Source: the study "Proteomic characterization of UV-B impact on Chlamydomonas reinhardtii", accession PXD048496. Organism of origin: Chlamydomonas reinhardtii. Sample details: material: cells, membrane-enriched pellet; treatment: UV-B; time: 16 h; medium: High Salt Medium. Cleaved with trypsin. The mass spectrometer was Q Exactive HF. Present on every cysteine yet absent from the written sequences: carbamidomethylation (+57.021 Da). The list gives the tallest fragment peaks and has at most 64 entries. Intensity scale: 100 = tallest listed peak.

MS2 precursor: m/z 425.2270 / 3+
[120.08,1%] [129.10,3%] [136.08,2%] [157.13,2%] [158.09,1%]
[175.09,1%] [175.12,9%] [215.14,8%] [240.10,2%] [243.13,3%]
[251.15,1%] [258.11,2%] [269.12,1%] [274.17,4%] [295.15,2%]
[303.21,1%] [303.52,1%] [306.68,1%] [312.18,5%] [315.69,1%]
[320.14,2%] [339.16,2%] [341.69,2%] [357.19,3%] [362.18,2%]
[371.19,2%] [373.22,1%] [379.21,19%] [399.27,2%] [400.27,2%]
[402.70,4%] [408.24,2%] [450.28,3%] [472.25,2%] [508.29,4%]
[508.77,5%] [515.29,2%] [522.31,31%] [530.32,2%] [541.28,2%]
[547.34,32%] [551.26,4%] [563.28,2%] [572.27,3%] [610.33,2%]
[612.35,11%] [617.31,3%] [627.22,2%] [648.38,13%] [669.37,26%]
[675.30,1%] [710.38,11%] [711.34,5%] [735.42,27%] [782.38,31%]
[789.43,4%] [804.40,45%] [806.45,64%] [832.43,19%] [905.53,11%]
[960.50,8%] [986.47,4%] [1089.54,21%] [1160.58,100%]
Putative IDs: {"IAERPGVGDFGR": 0.99}
Precursor mass error: +1.3 ppm | Matched intensity: 37% | Backbone bonds with an ion: 7 of 11 | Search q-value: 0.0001 | Source protein: Uncharacterized protein (CHLRE_17g723250v5, A0A2K3CQG3) | Location: 802-813 | Measured neutral mass: 1272.659 Da | Order not fixed by the main ion series: P5-V7, G8-D9, F10-G11
Annotated peaks: 175.12: y1, 379.21: y3, 551.26: y5, 804.40: y8, 402.70: y8++, 960.50: y9, 1089.54: y10, 1160.58: y11, 158.09: y1-NH3, 362.18: y3-NH3, 572.27: y11-NH3++, 157.13: a2, 357.19: int(AER), 120.08: immonium F
Further peaks fit a co-eluting peptide: LEQVASTPFKR/3 at m/z 425.91, with 303.21: y2, 371.19: b3, 450.28: y3, 547.34: y4, 648.38: y5, 735.42: y6, 806.45: y7